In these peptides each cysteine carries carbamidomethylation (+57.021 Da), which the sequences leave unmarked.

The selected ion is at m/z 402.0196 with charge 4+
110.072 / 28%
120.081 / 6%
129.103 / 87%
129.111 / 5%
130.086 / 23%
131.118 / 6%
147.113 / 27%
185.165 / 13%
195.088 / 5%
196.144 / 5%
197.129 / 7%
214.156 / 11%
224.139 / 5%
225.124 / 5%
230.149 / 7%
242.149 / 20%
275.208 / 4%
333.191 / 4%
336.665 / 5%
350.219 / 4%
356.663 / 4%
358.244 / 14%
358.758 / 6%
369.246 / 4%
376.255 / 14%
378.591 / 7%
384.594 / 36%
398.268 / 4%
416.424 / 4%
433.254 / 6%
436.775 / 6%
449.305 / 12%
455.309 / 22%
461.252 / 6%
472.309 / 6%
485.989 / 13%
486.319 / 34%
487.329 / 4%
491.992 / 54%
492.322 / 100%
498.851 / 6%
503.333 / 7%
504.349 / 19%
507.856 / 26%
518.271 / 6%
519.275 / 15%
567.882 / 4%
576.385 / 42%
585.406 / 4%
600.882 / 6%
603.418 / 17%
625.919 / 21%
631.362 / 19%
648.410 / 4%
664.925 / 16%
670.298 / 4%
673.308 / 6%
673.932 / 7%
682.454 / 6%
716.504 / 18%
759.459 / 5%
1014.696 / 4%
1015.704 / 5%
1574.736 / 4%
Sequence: IQLVHGLKLVKTKK (0.99)
Modifications: none
Elemental formula: C75H137N21O17
Monoisotopic mass: 1604.0501 Da
Precursor mass error: -0.5 ppm
Intensity explained: 57%
Bond coverage: 10 of 13
Species: Homo sapiens
Stretches of unproven order: I1-Q2, G6-K8
Peak labels: 110.072 H immonium | 129.103 y1-H2O | 130.086 y1-NH3 | 147.113 y1 | 195.088 int HG | 214.156 a2 | 224.139 b2-H2O | 225.124 b2-NH3 | 230.149 int KT | 242.149 b2 | 275.208 y2 | 350.219 int LVH | 358.244 y3-H2O | 358.758 y6++ | 376.255 y3 | 384.594 y10+++ | 436.775 b8-NH3++ | 455.309 y12+++ | 487.329 y4-NH3 | 498.851 y9-H2O++ | 504.349 y4 | 507.856 y9++ | 576.385 y10++ | 585.406 y5-H2O | 603.418 y5 | 625.919 y11++ | 631.362 b6-NH3 | 682.454 y12++ | 716.504 y6 | 1014.696 y9 | 1015.704 y9 isotope

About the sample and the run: The sample comes from Homo sapiens. enzyme=trypsin. Dissociation method: HCD.